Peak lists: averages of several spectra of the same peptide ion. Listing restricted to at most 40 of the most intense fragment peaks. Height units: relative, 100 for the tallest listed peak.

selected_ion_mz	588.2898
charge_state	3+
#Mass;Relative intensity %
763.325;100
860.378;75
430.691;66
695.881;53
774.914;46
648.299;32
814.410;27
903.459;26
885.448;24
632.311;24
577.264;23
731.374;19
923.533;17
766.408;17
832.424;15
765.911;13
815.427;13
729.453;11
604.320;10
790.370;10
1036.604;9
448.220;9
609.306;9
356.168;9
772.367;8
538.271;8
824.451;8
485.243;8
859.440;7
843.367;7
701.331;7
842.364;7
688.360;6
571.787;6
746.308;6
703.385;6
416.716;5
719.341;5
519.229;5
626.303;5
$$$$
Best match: LYAHFVTAPN(deam)AEWSR
How sure: near certain
Formula: C82H115N21O23
Cleavages seen: 9 of 14
Peak assignments: 448.220 -> y3, 577.264 -> y4, 648.299 -> y5, 763.325 -> y6, 860.378 -> y7, 430.691 -> y7(2+), 485.243 -> b4, 632.311 -> b5, 731.374 -> b6, 832.424 -> b7, 416.716 -> b7(2+), 903.459 -> b8, 842.364 -> y7-H2O, 814.410 -> b7-H2O, 885.448 -> b8-H2O, 604.320 -> a5, 703.385 -> a6, 356.168 -> internal AHF, 519.229 -> internal YAHF, 815.427 -> b7-H2O iso1

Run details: The sample was prepared from Zea mays. Ions fragmented via CID.